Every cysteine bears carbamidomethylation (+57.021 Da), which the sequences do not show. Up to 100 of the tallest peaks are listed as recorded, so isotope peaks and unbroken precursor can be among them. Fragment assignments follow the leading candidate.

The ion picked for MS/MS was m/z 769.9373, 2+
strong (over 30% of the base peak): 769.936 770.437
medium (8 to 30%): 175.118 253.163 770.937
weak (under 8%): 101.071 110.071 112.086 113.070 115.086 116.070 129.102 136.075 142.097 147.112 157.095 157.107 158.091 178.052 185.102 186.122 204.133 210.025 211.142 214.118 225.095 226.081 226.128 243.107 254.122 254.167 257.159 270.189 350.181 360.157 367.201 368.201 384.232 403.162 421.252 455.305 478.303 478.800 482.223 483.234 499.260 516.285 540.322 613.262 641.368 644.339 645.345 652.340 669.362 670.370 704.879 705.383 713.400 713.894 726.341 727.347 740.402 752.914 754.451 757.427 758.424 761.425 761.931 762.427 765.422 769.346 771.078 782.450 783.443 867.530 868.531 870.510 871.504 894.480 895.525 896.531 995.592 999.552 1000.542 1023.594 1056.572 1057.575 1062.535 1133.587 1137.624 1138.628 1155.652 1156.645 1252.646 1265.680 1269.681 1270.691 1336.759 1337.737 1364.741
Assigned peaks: y1 +R 175.118 | y4 +NQV 516.285 | y5 +Q 644.339 | y6 +I 757.427 | y7 +L 870.510 | y8 +E 999.552 | y9 +G 1056.572 | y10 +V 1155.652 | y11 +N 1269.681 | y12++ +R 713.400 | b2 +IR 270.189 | b3 +N 384.232 | b5 +VG 540.322 | b6 +E 669.362 | b7 +L 782.450 | b8 +I 895.525 | b9 +Q 1023.594 | b10 +N 1137.624 | b11 +Q 1265.680 | b12 +V 1364.741 | y1-H2O 157.107 | y1-NH3 158.091 | y2-NH3 257.159 | y4-NH3 499.260 | y6-NH3 740.402 | y10-NH3 1138.628 | y11-NH3 1252.646 | y12-NH3++ 704.879 | b2-NH3 253.163 | b3-NH3 367.201 | b6-NH3 652.340 | b7-NH3 765.422 | a6 641.368 | a7 754.451 | a8 867.530 | a9 995.592 | a12 1336.759 | parent-NH3++ 761.425 | parent++ 769.936 | int VG-CO 129.102 | int VG 157.095 | int NV-CO 186.122 | int NV 214.118 | int QN 243.107 | Imm-Q 101.071 | Imm-R-NH3 112.086 | b2-NH3 isotope 254.167 | b3-NH3 isotope 368.201 | y5 isotope 645.345 | b6 isotope 670.370 | y12-NH3++ isotope 705.383 | y6 isotope 758.424 | parent-NH3++ isotope 761.931 | parent-NH3++ 2nd isotope 762.427 | parent++ isotope 770.437 | parent++ 2nd isotope 770.937 | a8 isotope 868.531 | b8 isotope 896.531 | y9 isotope 1057.575 | y11 isotope 1270.691
Likeliest peptide: IRNVGELIQNQVR
Confidence in the match: 99%
Runners-up: n/a
Elemental formula: C65H115N23O20
Calculated mass: 1537.8689 Da
Error: -5.7 ppm
Backbone bonds with an ion: 12 of 12
Protein's organism: Streptomyces coelicolor
Observed mass: 1537.860 Da

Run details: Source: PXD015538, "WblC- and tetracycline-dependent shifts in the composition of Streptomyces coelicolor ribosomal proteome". Sample: Streptomyces coelicolor A3(2). Recorded for this sample: strain: A3(2); material: 70S ribosome fraction; genotype: wild type; treatment: untreated. Cleaved with trypsin. Setup: Q Exactive, HCD.